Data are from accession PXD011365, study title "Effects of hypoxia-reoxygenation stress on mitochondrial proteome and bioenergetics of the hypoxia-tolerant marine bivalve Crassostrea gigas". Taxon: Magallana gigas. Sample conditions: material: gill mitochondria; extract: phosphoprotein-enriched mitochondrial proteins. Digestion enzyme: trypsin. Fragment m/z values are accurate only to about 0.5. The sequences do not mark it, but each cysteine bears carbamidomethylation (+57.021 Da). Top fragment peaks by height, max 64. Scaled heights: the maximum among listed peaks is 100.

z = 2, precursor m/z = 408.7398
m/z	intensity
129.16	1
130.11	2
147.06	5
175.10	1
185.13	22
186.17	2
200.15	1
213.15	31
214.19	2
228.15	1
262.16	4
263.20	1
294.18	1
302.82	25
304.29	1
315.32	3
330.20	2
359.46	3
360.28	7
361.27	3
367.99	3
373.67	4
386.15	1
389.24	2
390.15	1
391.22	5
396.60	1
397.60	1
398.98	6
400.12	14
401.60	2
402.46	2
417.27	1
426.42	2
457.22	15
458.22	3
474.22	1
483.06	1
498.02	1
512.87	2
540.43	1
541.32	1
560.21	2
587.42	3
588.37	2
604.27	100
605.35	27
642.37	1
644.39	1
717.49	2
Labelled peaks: a2 = 185.13, b2 = 213.15, y5²⁺ = 302.82, b3 = 360.28, y4 = 457.22, y4 13C = 458.22, y5 = 604.27, y5 13C = 605.35
Possible identities:
1) VLFGPQR, very strong, 99%
Modified residues: none; Calculated mass: 815.4654 Da; Precursor error: -0.4 ppm; Cleavages seen: 2 of 6; Observed mass: 815.465 Da; Residues whose order the peaks leave open: V1-L2, G4-R7